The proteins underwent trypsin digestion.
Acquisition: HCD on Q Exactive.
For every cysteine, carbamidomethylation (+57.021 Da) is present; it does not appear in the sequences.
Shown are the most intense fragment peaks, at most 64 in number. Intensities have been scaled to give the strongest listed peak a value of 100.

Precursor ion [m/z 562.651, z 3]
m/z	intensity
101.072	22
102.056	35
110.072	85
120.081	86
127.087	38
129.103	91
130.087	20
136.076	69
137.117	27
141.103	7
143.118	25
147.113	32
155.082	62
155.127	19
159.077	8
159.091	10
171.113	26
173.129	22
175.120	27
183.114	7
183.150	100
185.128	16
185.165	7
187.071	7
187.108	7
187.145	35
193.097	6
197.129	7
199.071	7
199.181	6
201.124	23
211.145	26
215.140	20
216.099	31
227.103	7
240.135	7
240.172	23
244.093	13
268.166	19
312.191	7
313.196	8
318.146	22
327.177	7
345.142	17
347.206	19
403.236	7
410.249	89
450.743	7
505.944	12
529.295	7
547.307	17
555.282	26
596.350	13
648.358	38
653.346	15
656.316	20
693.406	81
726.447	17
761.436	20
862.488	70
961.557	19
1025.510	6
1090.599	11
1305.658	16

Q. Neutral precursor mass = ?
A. Applying (m/z − 1.00728) × 3 yields 1684.931 Da.

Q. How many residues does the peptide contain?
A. A total of 16 residues.

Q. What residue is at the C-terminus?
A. Lysine, symbol K.

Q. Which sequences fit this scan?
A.
  LGPITNEVTLTHPGTK(+8.01)	confident, 99%

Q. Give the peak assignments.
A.
m/z 155.127: y1
m/z 313.196: y3
m/z 410.249: y4
m/z 547.307: y5
m/z 648.358: y6
m/z 761.436: y7
m/z 862.488: y8
m/z 961.557: y9
m/z 1090.599: y10
m/z 653.346: y12^2
m/z 505.944: y14^3
m/z 171.113: b2
m/z 268.166: b3
m/z 137.117: y1-18
m/z 529.295: y5-18
m/z 143.118: a2
m/z 240.172: a3
m/z 312.191: PIT internal
m/z 345.142: TNE internal
m/z 102.056: imm. E
m/z 110.072: imm. H